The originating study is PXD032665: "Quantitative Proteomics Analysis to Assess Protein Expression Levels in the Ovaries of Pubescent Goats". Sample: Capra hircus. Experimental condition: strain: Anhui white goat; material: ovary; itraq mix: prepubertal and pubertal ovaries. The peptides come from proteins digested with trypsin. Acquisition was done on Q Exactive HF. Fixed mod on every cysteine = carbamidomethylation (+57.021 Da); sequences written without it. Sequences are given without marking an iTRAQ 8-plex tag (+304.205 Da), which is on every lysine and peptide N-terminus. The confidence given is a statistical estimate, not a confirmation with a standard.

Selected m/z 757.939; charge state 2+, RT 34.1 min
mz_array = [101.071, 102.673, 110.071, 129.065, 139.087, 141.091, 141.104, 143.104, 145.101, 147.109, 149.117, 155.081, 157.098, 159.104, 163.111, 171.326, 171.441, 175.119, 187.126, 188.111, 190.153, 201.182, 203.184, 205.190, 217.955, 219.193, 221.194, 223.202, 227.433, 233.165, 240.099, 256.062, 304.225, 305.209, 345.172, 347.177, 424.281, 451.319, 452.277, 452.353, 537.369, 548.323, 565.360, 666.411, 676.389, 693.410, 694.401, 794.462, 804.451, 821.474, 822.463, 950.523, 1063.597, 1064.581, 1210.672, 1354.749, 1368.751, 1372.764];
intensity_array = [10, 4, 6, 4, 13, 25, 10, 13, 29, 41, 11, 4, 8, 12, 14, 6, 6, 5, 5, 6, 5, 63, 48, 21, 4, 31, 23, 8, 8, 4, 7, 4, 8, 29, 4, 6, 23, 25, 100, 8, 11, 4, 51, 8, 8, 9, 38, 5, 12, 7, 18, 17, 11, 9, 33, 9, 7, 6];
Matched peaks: y1 = 451.319 | y3 = 693.410 | y4 = 821.474 | y6 = 1063.597 | b1 = 452.277 | b2 = 565.360 | b3 = 694.401 | b4 = 822.463 | b5 = 950.523 | b6 = 1064.581 | y2-NH3 = 548.323 | b3-H2O = 676.389 | b4-H2O = 804.451 | a1 = 424.281 | a2 = 537.369 | a3 = 666.411 | a4 = 794.462 | Imm-Q = 101.071 | intact tag = 305.209
ID: FLEQQNK
Estimated confidence: almost certain
Chemical formula: C54[13C]14H111N17[15N]2O19
Intensity explained: 43%
Bond coverage: 6 of 6
Measured neutral mass: 1513.863 Da
Order taken from the database: none